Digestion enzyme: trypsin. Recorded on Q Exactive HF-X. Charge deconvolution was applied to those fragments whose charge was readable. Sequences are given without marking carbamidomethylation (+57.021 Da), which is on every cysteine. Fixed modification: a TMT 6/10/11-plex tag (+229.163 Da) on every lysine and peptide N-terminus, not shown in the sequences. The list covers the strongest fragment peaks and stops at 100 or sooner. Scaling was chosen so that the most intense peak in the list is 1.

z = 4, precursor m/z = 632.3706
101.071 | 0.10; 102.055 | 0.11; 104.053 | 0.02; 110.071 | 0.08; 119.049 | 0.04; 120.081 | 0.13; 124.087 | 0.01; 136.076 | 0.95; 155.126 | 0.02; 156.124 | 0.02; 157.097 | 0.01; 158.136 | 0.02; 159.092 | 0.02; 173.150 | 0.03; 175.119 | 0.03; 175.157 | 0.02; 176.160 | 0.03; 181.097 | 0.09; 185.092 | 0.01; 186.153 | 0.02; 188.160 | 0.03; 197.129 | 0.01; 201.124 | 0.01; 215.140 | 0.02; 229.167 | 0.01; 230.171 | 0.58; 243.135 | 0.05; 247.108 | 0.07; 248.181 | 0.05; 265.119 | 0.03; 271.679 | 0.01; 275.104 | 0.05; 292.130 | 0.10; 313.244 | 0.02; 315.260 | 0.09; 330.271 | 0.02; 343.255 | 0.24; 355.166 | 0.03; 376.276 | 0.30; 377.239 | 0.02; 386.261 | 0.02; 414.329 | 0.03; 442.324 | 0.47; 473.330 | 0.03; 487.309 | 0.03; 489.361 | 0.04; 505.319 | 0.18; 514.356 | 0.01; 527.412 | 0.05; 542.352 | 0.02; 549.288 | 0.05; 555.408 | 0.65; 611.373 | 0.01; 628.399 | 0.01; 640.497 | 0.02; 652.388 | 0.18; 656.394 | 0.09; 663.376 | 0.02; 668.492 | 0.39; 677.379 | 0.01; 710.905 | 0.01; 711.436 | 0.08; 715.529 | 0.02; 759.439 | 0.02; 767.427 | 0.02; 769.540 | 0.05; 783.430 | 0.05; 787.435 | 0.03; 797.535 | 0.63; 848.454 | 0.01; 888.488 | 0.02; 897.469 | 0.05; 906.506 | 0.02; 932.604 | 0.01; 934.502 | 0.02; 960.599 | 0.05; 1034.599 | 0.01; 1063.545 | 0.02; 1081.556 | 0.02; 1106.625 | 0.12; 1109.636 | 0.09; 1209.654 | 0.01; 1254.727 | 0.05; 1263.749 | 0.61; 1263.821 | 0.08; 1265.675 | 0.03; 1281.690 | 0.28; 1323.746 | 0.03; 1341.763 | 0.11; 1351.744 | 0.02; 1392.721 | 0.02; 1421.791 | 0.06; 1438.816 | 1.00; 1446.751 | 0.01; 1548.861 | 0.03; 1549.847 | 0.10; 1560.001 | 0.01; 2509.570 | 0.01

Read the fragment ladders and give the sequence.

The neutral mass of the precursor (m/z 632.3706, 4+) is 2525.453 Da.

With water plus a proton (19.018) as the starting point, the y ladder from the C-terminus reads:
y1 376.276: +357.258 = K(+229.16)
y2 505.319: +129.043 = E
y3 652.388: +147.069 = F
y4 783.430: +131.042 = M
y5 897.469: +114.039 = N
y6 1254.727: +357.258 = K(+229.16)
y7 1341.763: +87.036 = S
y8 1438.816: +97.053 = P
Taking the last y ion from MH+ leaves 1087.64 = a stretch that the mass alone does not identify

We read the b series from the N-terminus, starting from a proton (1.007):
b1 343.255: +342.248 = L/I with the terminal +229.16
b2 442.324: +99.069 = V
b3 555.408: +113.084 = L/I
b4 668.492: +113.084 = L/I
b5 797.535: +129.043 = E
b6 960.599: +163.064 = Y

b 960.599 plus y 1438.816 differs from the neutral mass plus two protons by 128.05 = Q

We match the spectrum to IVILEYQPSKNMFEK, calculated mass 2525.454 Da. The steps do not tell L from I, so the letters chosen there are not shown by the ladders.

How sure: 99%
Explained peaks:
- imm(Q), 101.071
- imm(E), 102.055
- imm(M), 104.053
- imm(F), 120.081
- imm(Y), 136.076
- int(PS-CO), 157.097
- int(PS), 185.092
- int(LE-CO), 215.140
- whole tag, 230.171
- int(LE), 243.135
- int(YQ), 292.130
- a1, 315.260
- b1, 343.255
- y1, 376.276
- a2, 414.329
- b2, 442.324
- y2-H2O, 487.309
- y2, 505.319
- a3, 527.412
- int(PSK), 542.352
- b3, 555.408
- a4, 640.497
- y3, 652.388
- int(PSKN), 656.394
- b4, 668.492
- y8-H2O^2+, 710.905
- a5, 769.540
- y4, 783.430
- int(PSKNM), 787.435
- b5, 797.535
- y5, 897.469
- a6, 932.604
- int(PSKNMF), 934.502
- b6, 960.599
- y6, 1254.727
- y7-H2O, 1323.746
- y7, 1341.763
- y8-NH3, 1421.791
- y8, 1438.816
- y9-H2O, 1548.861
- y9-NH3, 1549.847